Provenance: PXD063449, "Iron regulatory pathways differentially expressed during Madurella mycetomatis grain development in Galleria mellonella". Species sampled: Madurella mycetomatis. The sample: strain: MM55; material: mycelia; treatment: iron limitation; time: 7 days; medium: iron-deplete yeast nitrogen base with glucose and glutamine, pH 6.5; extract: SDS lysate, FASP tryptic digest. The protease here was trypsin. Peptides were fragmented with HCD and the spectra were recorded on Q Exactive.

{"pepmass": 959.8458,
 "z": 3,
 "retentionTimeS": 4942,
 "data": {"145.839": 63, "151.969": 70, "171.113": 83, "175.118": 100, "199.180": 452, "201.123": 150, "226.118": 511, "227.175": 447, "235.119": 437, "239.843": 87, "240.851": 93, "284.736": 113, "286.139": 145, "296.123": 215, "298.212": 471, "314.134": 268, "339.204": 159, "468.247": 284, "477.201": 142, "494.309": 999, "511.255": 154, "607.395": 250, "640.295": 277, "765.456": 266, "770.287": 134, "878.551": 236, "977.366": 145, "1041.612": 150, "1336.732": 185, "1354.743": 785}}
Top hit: LLALGDPQLEGDTSIPTDYLGTLPHLK - 90%
Modifications: none
Chemical formula: C130H209N31O42
Precursor mass error: -0.5 ppm
Explained intensity: 88%
Cleavages seen: 8 of 26
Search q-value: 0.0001
Species: Madurella mycetomatis
Residues whose order the peaks leave open: L4-I15, P16-D18, G21-T22, P24-K27
Marked peaks: y4 (494.309), y5 +L (607.395), y7 +GT (765.456), y8 +L (878.551), y9 +Y (1041.612), y12 +PTD (1354.743), b2 +LL (227.175), b3 +A (298.212), y12-H2O (1336.732), a2 (199.180), LG internal (171.113), SI internal (201.123), PQ internal (226.118), PH internal (235.119), LGD internal (286.139), PTD-H2O internal (296.123), PTD internal (314.134), PQL internal (339.204), PQLE internal (468.247), PTDY internal (477.201), PQLEGD internal (640.295)